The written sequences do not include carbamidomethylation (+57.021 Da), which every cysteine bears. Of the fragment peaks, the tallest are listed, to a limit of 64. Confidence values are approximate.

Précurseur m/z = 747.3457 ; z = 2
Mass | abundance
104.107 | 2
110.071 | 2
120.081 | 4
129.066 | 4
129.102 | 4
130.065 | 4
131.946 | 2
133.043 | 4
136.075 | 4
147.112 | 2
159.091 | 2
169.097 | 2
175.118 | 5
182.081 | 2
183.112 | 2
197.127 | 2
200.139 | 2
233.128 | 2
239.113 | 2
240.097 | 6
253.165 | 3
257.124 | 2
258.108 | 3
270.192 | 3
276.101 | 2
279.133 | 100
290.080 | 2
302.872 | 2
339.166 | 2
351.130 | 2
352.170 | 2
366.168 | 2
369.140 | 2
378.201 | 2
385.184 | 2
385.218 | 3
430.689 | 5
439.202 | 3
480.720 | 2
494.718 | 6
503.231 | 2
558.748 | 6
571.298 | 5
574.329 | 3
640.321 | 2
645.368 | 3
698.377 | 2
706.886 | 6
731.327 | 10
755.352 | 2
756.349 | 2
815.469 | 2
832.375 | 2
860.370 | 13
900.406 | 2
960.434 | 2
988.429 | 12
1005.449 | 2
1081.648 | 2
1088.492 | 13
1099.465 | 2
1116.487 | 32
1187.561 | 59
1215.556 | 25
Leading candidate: IRDWCEQQVPY
How sure: 99%
Error: -0.0 ppm | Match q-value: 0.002 | Order taken from the database: I1-R2
Assignments: 279.133 is y2; 1187.561 is a9; 1116.487 is b8; 1215.556 is b9; 1088.492 is a8; 860.370 is b6; 988.429 is b7; 731.327 is b5; 240.097 is internal EQ-H2O; 494.718 is b7 2+; 558.748 is b8 2+; 571.298 is b4; 430.689 is b6 2+; 136.075 is imm Y; 133.043 is imm C(cam); 385.218 is b3; 253.165 is b2-NH3; 270.192 is b2; 258.108 is internal EQ; 378.201 is y3; 182.081 is y1; 366.168 is b5 2+; 290.080 is internal CE; 257.124 is internal QQ; 832.375 is a6; 1099.465 is b8-NH3; 960.434 is a7; 159.091 is imm W; 197.127 is internal VP

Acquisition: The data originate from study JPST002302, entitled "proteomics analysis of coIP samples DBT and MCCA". Species of origin: Mus musculus. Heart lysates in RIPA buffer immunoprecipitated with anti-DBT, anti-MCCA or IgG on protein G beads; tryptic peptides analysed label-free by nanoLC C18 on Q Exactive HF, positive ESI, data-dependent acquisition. Sample details: treatment: anti-MCCA antibody pull-down. Digestion protease: trypsin. Peptides were fragmented with HCD.